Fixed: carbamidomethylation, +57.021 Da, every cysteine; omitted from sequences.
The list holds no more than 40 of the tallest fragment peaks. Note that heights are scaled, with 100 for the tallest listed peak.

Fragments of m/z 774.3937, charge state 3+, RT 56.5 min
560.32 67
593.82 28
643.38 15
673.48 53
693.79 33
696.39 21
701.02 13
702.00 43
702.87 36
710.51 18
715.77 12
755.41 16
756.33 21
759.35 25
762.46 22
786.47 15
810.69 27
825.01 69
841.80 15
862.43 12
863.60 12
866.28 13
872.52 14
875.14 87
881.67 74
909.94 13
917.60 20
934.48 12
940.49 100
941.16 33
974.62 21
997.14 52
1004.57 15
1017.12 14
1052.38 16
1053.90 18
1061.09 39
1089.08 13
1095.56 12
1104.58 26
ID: ISQLMEAEQRMSMLIGELNK
Conf.: 99%
Modifications: none; Theoretical neutral mass: 2320.1589 Da; Precursor mass error: +0.2 ppm; Intensity explained: 66%; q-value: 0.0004; Residues the ladder does not order: A7-E8, Q9-R10, L18-K20
Peak assignments:
560.32 67 y5
593.82 28 b10++
643.38 15 unknown
673.48 53 y6
693.79 33 unknown
696.39 21 unknown
701.02 13 unknown
702.00 43 unknown
702.87 36 unknown
710.51 18 y12++
715.77 12 unknown
755.41 16 b7-H2O
756.33 21 b7-NH3
759.35 25 unknown
762.46 22 unknown
786.47 15 y7
810.69 27 y14++
825.01 69 b14++
841.80 15 unknown
862.43 12 unknown
863.60 12 unknown
866.28 13 unknown
872.52 14 b15-H2O++
875.14 87 y15++
881.67 74 b15++
909.94 13 b16++
917.60 20 y8
934.48 12 unknown
940.49 100 y16++
941.16 33 unknown
974.62 21 b17++
997.14 52 y17++
1004.57 15 y9
1017.12 14 unknown
1052.38 16 unknown
1053.90 18 unknown
1061.09 39 y18++
1089.08 13 unknown
1095.56 12 unknown
1104.58 26 y19++

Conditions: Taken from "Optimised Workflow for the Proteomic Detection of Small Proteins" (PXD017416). The sample material stems from Bacillus subtilis subsp. subtilis str. 168. Recorded for this sample: strain: 168 trp+; material: cells (intracellular proteins); extract: Lys-C digest; method: LTQ Orbitrap Elite, CID. Fragmentation = CID. The fragment scans are low resolution (about ±0.5 m/z).